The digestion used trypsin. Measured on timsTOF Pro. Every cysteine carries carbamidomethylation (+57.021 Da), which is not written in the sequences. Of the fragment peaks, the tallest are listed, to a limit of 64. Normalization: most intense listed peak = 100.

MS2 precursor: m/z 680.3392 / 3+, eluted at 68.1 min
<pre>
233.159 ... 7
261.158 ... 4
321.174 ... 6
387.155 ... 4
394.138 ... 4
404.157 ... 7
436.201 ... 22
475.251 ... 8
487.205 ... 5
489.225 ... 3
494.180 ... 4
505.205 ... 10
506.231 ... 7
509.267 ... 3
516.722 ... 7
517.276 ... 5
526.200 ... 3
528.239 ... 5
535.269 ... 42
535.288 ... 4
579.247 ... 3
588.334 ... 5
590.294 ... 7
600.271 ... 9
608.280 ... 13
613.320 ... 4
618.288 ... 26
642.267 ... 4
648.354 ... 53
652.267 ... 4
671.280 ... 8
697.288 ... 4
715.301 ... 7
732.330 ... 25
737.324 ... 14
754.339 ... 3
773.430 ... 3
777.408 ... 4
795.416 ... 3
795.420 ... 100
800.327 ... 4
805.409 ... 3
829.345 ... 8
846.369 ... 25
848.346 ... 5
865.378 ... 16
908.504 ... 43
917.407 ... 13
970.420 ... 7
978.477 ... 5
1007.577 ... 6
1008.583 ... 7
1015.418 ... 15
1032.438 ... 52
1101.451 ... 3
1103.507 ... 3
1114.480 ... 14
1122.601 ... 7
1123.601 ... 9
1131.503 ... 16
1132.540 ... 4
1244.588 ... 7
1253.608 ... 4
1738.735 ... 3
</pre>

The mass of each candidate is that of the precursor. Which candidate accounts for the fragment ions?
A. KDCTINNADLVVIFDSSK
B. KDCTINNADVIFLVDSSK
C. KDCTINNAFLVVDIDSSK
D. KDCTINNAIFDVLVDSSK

Option B: KDCTINNADVIFLVDSSK. Matched fragment ions of the b and y series: 14 for A, 18 for B, 9 for C and 11 for D.

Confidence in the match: 99%
Explained peaks: 795.420 is y7, 648.354 is y6, 1032.438 is b9, 908.504 is y8, 535.269 is y5, 618.288 is b5, 732.330 is b6, 846.369 is b7, 436.201 is y4, 1131.503 is b10, 1015.418 is b9-NH3, 1114.480 is b10-NH3, 917.407 is b8, 505.205 is b4, 1123.601 is y10 isotope, 829.345 is b7-NH3, 475.251 is internal DVIF, 1122.601 is y10, 516.722 is b9 2+, 404.157 is b3, 715.301 is b6-NH3, 1244.588 is b11, 1008.583 is y9 isotope, 590.294 is a5, 1007.577 is y9, 321.174 is y3, 777.408 is y7-H2O, 261.158 is internal IF, 1103.507 is a10